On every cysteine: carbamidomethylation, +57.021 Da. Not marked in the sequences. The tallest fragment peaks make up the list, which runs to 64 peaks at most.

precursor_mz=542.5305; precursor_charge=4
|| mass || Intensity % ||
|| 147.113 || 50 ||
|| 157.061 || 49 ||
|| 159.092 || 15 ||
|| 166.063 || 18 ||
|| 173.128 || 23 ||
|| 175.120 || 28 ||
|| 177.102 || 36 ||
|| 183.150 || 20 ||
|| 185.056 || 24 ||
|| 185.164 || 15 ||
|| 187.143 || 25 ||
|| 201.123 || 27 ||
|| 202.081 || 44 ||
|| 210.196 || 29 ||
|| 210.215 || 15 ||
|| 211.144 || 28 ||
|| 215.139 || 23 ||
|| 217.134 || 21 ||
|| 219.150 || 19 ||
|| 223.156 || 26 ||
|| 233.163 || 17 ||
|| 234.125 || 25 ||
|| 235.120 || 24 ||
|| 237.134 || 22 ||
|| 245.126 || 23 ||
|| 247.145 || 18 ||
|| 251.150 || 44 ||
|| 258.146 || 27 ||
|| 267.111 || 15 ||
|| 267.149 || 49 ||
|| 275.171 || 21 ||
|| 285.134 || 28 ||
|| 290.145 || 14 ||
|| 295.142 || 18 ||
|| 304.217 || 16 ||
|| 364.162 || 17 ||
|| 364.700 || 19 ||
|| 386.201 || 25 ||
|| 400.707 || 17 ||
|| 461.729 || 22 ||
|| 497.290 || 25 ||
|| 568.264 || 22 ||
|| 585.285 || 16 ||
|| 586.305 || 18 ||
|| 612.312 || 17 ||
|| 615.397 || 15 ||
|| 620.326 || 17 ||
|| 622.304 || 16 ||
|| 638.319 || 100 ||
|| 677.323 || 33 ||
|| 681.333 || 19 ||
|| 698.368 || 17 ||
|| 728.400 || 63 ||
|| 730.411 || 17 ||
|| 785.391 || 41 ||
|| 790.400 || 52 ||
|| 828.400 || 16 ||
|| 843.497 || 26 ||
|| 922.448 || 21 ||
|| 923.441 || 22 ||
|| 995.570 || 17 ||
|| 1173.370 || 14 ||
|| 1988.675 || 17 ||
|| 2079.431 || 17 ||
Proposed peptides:
  SNFVHLFVSTLHFPHEQK, probability 0.99
Monoisotopic mass: 2166.1011 Da
Error: -3.8 ppm
Species: Homo sapiens
Order not fixed by the main ion series: S1-N2, F3-H5, F7-V8, S9-L11, P14-E16
Annotation:
147.113: y1
185.056: b2-NH3
202.081: b2
258.146: y2-NH3
275.171: y2
364.162: int PHE
386.201: y3-H2O
461.729: y7²⁺
585.285: b5
612.312: y10²⁺
638.319: y5
681.333: b6-NH3
698.368: b6
785.391: y6
828.400: b7-NH3
922.448: y7

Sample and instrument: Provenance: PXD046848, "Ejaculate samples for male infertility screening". The sample was taken from Homo sapiens. The study compares the proteome of whole ejaculate with the proteomes of seminal plasma and spermatozoa separated from the same ejaculate. The aim is to judge whether ejaculate can serve as a simple specimen for protein markers of male fertility. Semen came from three healthy normozoospermic fertile donors; each fraction was measured by label-free shotgun proteomics with technical replicate injections. Recorded for this sample: material: whole ejaculate; clinical group: healthy normozoospermic fertile. Proteins were cut into peptides with trypsin. What were the spectra measured on? Q Exactive HF.